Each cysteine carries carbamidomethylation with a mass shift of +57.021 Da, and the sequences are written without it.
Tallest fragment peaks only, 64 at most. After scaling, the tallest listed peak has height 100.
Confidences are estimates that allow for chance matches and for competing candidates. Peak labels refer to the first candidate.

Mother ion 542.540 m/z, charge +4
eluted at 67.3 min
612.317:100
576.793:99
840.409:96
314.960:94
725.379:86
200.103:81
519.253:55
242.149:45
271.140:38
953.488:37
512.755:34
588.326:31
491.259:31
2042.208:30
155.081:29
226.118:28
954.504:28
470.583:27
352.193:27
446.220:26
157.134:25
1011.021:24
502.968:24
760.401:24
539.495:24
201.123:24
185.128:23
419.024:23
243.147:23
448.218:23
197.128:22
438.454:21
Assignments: 157.134: int AL-CO, 185.128: int AL, 200.103: int AGA, 242.149: int LGA, 271.140: int AGAA, 448.218: b5, 491.259: a6, 519.253: b6, 576.793: y11(2+), 588.326: y5, 612.317: y12(2+), 725.379: y6, 760.401: b9, 840.409: y7, 953.488: y8, 1011.021: b22(2+)
Best candidate: YGGLGALAGALAGAAIDHNNRGK
Est. probability: 90%
PTMs: none; Formula: C93H151N31O29; Theoretical neutral mass: 2166.1294 Da; Matched intensity: 63%; Backbone bonds with an ion: 10 of 22; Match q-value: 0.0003; Observed mass: 2166.131 Da; Order not shown by the fragments: Y1-G5, L7-G9, A10-L11, G13-A15, N19-G22

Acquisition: Proteolytic enzyme: trypsin. Acquisition details: instrument Q Exactive, fragmentation HCD.